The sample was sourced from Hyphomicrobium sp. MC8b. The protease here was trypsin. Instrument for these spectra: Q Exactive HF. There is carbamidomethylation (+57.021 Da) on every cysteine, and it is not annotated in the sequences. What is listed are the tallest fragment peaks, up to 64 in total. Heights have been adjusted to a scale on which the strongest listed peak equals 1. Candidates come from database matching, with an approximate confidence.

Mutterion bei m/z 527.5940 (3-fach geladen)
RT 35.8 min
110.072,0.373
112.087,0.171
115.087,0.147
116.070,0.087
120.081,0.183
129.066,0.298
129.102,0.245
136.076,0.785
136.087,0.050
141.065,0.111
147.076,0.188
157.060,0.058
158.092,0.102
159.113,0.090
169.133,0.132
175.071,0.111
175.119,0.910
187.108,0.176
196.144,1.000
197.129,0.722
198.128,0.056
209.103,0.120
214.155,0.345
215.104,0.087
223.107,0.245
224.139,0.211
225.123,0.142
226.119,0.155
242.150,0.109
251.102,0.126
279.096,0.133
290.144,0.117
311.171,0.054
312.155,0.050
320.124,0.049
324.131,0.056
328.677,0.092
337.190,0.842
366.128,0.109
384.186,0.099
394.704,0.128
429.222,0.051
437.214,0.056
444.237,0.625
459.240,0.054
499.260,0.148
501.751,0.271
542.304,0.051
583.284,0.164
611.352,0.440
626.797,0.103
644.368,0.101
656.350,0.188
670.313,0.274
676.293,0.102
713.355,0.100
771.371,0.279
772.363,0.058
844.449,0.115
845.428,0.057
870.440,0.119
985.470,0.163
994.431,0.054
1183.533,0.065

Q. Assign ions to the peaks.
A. y_1+ (175.119); y_5++ (337.190); immonium Y (136.076); y_7++ (444.237); a_2+ (214.155); y_6-NH3+ (771.371); y_11++ (670.313); y_8++ (501.751); int SY-CO (223.107); b_2-H2O+ (224.139); y_5-NH3+ (656.350); int SS-CO (147.076); int DV-CO (187.108); immonium R-NH3 (112.087); y_9++ (583.284); y_8-NH3+ (985.470); int DNIR (499.260); b_2-NH3+ (225.123); int YD (279.096); y_6++ (394.704); int SY (251.102); y_7-NH3+ (870.440); y_2+ (290.144); int SS (175.071); int SYD (366.128); b_2+ (242.150); y_10++ (626.797); b_6-H2O+ (676.293); y_1-NH3+ (158.092); y_5-NH3++ (328.677); int DV (215.104); int SS-H2O (157.060); b_3-H2O+ (311.171); y_4-NH3+ (542.304); y_3-NH3+ (429.222); b_3-NH3+ (312.155)

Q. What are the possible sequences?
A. QLSSYDVDNIRDR
Est. probability: 0.99

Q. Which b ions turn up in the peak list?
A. b2.

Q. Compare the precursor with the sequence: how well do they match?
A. The error is +0.7 ppm, given a calculated m/z of 527.5936.